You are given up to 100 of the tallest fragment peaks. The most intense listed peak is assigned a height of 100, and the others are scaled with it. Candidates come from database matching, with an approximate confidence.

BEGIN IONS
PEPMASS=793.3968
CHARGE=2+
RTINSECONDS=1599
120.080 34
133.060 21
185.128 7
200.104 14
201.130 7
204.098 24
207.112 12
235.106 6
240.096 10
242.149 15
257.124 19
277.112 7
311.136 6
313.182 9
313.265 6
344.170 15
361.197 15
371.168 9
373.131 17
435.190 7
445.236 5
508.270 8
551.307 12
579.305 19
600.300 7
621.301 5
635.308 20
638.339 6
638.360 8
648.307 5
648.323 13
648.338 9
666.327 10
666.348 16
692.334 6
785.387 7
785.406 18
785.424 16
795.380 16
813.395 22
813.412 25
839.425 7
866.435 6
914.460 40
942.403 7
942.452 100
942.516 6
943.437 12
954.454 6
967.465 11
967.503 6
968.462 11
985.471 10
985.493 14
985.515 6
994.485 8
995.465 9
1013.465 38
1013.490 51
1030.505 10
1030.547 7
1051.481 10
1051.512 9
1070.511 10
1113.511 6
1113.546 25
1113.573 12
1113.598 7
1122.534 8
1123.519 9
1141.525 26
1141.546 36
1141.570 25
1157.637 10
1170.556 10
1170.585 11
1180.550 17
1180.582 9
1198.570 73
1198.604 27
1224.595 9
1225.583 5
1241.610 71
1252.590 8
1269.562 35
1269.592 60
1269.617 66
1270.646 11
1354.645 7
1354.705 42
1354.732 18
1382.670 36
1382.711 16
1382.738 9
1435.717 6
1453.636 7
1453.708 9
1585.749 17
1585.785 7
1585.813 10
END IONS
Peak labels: [(120.080, "Imm-F"), (133.060, "y1"), (204.098, "y2"), (242.149, "int. GAL"), (257.124, "int. AQG"), (313.182, "int. GALA"), (344.170, "b3-17"), (361.197, "b3"), (435.190, "int. ASFE"), (445.236, "y5"), (508.270, "b4"), (551.307, "a5"), (579.305, "b5"), (635.308, "b12^2"), (638.339, "a6"), (648.323, "b6-18"), (666.327, "b6"), (785.406, "a7"), (795.380, "b7-18"), (813.412, "b7"), (914.460, "a8"), (942.452, "b8"), (985.493, "a9"), (995.465, "b9-18"), (1013.490, "b9"), (1113.546, "a10"), (1123.519, "b10-18"), (1141.546, "b10"), (1170.556, "a11"), (1180.550, "b11-18"), (1198.570, "b11"), (1225.583, "y12"), (1241.610, "a12"), (1252.590, "b12-17"), (1269.592, "b12"), (1354.705, "a13"), (1382.670, "b13"), (1435.717, "b14-18"), (1453.708, "b14"), (1585.785, "prec")]
Sequence: FGRFASFEAQGALAN
Assignment confidence: 99%
Modifications: none; Calculated mass: 1584.7685 Da; Mass error: +6.7 ppm; Intensity explained: 56%; From protein: HLA class II histocompatibility antigen, DR alpha chain (HLA-DRA, P01903); Protein positions: 73-87

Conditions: Sample species: Homo sapiens. Experimental condition: run type: fraction series; strain: IHW09100; material: HLA-homozygous B lymphoblastoid cells; medium: RPMI with 15% fetal bovine serum and sodium pyruvate; extract: HLA-DQ-bound peptides (SPVL3 antibody affinity eluate); fraction: RP-HPLC fraction 22. Which protease was used? None; the peptides were measured undigested. Instrument: TripleTOF 5600.